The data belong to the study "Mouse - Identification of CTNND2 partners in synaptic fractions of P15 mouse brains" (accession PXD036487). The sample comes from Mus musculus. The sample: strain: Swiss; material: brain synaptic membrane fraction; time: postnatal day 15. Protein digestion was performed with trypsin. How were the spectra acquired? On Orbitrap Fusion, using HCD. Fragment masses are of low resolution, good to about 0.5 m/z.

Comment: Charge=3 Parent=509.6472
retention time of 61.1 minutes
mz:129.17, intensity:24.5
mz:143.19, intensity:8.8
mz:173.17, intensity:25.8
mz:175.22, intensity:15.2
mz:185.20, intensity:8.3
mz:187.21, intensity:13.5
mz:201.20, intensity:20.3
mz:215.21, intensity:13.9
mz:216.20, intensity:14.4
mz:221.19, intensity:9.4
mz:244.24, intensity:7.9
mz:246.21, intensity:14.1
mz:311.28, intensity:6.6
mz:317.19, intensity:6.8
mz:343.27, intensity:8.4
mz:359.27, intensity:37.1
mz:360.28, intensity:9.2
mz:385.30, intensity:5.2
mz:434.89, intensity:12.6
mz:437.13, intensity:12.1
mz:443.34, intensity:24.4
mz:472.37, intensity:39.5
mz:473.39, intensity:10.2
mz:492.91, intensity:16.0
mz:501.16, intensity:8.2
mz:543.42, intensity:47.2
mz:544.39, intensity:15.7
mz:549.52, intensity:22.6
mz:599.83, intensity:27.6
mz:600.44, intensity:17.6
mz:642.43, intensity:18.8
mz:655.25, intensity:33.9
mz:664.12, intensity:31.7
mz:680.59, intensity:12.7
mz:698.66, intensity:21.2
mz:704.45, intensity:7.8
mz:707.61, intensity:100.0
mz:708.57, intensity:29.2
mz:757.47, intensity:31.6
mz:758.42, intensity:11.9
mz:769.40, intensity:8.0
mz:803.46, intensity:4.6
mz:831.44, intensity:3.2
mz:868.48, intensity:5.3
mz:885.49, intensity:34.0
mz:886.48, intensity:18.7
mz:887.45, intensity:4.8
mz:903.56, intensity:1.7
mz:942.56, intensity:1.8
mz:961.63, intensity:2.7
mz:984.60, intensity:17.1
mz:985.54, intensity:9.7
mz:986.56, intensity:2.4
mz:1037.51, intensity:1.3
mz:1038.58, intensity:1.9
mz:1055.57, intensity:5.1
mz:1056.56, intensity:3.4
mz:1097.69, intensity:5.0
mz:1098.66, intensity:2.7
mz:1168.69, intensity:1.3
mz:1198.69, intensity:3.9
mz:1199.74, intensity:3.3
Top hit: LSQTLVKDVAILAR (prob. 99%)
Mods: none | Intensity explained: 66% | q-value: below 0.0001
Matched peaks:
173.17  a2
175.22  y1
201.20  b2
246.21  y2
311.28  b3-H2O
359.27  y3
360.28  y3 M+1
443.34  y8(2+) or b8(2+)
472.37  y4
473.39  y4 M+1
492.91  y9(2+) or b9(2+)
543.42  y5
544.39  y5 M+1
549.52  y10(2+)
599.83  y11(2+)
642.43  y6 or b6
664.12  y12(2+)
698.66  y13-H2O(2+)
707.61  y13(2+)
757.47  y7
758.42  y7 M+1
885.49  b8 or y8
984.60  b9 or y9
1038.58  b10-NH3
1055.57  b10
1056.56  b10 M+1
1097.69  y10
1098.66  y10 M+1
1168.69  b11
1198.69  y11
1199.74  y11 M+1